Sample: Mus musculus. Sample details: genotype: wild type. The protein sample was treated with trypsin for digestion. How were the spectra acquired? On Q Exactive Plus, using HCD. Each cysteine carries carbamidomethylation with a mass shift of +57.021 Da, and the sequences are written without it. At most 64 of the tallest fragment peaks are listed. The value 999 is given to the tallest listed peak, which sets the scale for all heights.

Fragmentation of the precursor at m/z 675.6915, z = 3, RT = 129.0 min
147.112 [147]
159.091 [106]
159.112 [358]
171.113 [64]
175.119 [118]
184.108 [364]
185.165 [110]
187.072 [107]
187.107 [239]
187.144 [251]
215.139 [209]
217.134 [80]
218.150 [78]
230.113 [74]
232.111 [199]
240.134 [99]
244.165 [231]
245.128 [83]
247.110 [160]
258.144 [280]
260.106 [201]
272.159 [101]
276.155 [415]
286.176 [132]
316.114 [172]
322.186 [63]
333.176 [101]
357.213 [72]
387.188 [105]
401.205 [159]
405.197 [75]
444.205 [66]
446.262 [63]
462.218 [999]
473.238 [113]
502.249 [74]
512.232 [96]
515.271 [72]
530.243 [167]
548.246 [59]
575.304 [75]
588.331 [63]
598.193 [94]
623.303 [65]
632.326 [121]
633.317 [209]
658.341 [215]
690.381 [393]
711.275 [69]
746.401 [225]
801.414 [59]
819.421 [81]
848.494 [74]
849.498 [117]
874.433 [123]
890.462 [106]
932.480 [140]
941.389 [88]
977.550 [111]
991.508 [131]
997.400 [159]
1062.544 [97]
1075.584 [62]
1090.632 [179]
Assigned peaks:
147.112: y1 +K
218.150: y2 +A
333.176: y3 +D
446.262: y4 +I
690.381: y6 +PF
819.421: y7 +E
890.462: y8 +A
991.508: y9 +T
1062.544: y10 +A
187.107: b2 +SV
286.176: b3 +V
357.213: b4 +A
801.414: y7-H2O
159.112: a2
473.238: int PFID
Assignment: SVVALTQTYATAEPFIDAK
How sure: secure, 99%
PTMs: none | Calculated mass: 2024.0466 Da | Mass error: +3.0 ppm | Matched intensity: 22% | Backbone bonds with an ion: 12 of 18 | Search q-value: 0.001 | Protein: Synapsin-2 (Syn2, Q64332) | Termini: one end was not made by the enzyme | Residues the ladder does not order: S1-V2, L5-Y9, P14-F15